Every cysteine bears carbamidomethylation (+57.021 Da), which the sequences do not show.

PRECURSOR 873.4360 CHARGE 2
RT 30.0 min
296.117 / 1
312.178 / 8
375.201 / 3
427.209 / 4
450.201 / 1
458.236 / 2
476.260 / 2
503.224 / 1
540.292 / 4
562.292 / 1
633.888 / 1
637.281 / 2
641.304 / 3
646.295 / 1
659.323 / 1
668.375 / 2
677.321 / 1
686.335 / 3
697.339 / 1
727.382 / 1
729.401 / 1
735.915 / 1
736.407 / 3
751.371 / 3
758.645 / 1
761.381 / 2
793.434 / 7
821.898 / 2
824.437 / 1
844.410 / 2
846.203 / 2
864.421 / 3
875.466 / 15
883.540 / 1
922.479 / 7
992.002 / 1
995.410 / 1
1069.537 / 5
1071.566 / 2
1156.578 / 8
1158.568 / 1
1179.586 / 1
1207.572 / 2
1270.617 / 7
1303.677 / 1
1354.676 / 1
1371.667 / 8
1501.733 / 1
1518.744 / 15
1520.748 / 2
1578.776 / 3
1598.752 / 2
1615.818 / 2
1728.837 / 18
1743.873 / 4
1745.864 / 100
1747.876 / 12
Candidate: NLFTNSFEGPVLDHR
Confidence: high, 99%
Next best: -
Calculated monoisotopic mass: 1744.8533 Da
Error: +2.4 ppm
Bonds covered: 11 of 14
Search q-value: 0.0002
Source protein: Complement component C8 beta chain (C8B, P07358)
Position in protein: 180-194
Precursor neutral mass: 1744.857 Da
Termini: one end was not made by the enzyme
Peak assignments: 312.178 is y2 | 375.201 is b3 | 427.209 is y3 | 450.201 is FTNS internal | 458.236 is b4-H2O | 540.292 is y4 | 659.323 is b6-H2O | 677.321 is b6 | 686.335 is y12++ | 736.407 is y6 | 751.371 is y13-NH3++ | 793.434 is y7 | 864.421 is parent-H2O++ | 922.479 is y8 | 1069.537 is y9 | 1156.578 is y10 | 1270.617 is y11 | 1371.667 is y12 | 1501.733 is y13-NH3 | 1518.744 is y13 | 1745.864 is parent

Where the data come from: The sample material stems from Homo sapiens. Protease used: trypsin. Measured on maXis.